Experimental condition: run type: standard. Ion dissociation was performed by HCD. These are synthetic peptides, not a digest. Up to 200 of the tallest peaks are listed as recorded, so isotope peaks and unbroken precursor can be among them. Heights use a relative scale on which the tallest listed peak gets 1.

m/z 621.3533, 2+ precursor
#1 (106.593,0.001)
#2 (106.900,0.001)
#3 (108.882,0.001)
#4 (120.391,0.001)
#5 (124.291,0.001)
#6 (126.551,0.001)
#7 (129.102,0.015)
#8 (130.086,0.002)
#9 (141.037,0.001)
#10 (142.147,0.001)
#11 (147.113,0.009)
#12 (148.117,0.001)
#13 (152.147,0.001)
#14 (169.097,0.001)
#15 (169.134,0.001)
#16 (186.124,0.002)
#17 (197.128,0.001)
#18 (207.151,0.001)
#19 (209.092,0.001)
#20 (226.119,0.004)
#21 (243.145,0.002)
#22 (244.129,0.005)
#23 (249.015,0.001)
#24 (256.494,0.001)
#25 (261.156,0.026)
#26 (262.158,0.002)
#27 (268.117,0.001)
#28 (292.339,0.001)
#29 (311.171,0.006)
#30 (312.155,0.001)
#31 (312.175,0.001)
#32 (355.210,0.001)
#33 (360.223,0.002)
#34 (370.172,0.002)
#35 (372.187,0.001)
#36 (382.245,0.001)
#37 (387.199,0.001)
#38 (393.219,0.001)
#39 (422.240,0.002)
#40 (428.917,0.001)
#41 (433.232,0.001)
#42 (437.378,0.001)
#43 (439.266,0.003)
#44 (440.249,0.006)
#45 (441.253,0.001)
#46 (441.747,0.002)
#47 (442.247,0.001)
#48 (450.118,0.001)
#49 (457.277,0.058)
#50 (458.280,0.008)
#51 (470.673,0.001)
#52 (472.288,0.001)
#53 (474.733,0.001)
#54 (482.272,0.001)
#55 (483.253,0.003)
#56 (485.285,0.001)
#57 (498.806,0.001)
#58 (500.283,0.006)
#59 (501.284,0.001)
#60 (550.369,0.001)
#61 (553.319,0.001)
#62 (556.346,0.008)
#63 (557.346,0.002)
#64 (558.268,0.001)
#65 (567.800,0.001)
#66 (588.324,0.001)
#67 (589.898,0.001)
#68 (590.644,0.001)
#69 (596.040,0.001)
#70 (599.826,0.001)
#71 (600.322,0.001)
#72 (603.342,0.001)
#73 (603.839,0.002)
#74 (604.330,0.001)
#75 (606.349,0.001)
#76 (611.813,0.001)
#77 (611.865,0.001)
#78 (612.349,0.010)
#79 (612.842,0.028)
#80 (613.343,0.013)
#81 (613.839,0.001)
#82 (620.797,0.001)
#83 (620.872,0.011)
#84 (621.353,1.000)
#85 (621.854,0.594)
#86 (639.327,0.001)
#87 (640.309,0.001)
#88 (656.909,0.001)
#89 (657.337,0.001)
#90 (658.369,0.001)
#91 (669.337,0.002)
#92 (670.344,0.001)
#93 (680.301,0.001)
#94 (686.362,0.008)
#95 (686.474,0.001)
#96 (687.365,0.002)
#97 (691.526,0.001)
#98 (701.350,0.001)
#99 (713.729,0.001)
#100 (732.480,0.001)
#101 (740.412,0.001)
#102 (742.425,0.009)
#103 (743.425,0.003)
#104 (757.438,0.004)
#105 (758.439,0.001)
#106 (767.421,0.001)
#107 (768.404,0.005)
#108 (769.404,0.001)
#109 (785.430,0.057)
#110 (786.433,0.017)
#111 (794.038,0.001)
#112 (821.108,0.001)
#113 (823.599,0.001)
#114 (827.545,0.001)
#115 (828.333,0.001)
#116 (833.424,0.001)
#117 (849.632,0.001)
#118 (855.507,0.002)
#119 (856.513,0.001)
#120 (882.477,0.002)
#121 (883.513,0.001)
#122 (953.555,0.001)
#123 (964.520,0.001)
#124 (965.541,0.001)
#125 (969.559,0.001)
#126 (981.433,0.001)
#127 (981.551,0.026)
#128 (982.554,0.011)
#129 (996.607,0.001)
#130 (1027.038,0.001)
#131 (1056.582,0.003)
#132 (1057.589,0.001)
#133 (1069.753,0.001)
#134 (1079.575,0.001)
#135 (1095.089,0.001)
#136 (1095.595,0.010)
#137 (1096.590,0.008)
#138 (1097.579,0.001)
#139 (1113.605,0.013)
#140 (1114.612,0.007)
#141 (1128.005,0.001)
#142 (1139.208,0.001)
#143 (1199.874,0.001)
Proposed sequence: KGSNLWVPVNK
Confidence: almost certain, 99%
PTMs: none | Elemental formula: C57H92N16O15 | Share of listed intensity explained: 97% | Cleavages seen: 10 of 10 | Residues the ladder does not order: none
Peak annotations: 621.353 is prec++; 621.854 is prec++ isotope; 457.277 is y4+; 785.430 is b7+; 612.842 is prec-NH3++; 981.551 is b9+; 261.156 is y2+; 786.433 is b7+ isotope; 129.102 is y1-H2O+; 613.343 is prec-NH3++ isotope; 1113.605 is y10+; 982.554 is b9+ isotope; 1095.595 is b10+; 612.349 is prec-H2O++; 742.425 is y6+; 147.113 is y1+; 458.280 is y4+ isotope; 686.362 is b6+; 556.346 is y5+; 1096.590 is b10+ isotope; 1114.612 is y10+ isotope; 500.283 is b5+; 440.249 is y4-NH3+; 311.171 is internal PVN; 244.129 is y2-NH3+; 768.404 is b7-NH3+; 757.438 is a7+; 439.266 is y4-H2O+; 1056.582 is y9+; 483.253 is b5-NH3+; 743.425 is y6+ isotope; 687.365 is b6+ isotope; 243.145 is y2-H2O+; 882.477 is b8+; 360.223 is y3+; 855.507 is y7+; 130.086 is y1-NH3+; 669.337 is b6-NH3+; 441.747 is b8++; 370.172 is b4-NH3+; 557.346 is y5+ isotope; 186.124 is b2+; 262.158 is y2+ isotope; 769.404 is b7-NH3+ isotope; 953.555 is a9+; 767.421 is b7-H2O+; 472.288 is a5+; 482.272 is b5-H2O+; 501.284 is b5+ isotope; 969.559 is y8+; 1057.589 is y9+ isotope; 964.520 is b9-NH3+; 670.344 is b6-NH3+ isotope; 441.253 is y4-NH3+ isotope; 312.175 is internal PVN isotope; 442.247 is b8++ isotope; 197.128 is internal VP; 387.199 is b4+; 856.513 is y7+ isotope; 758.439 is a7+ isotope; 393.219 is b7++; 613.839 is prec-NH3++ 2nd isotope; 169.134 is internal VP-CO; 372.187 is internal GSNL; 169.097 is b2-NH3+; 433.232 is b8-NH3++; 658.369 is a6+; 148.117 is y1+ isotope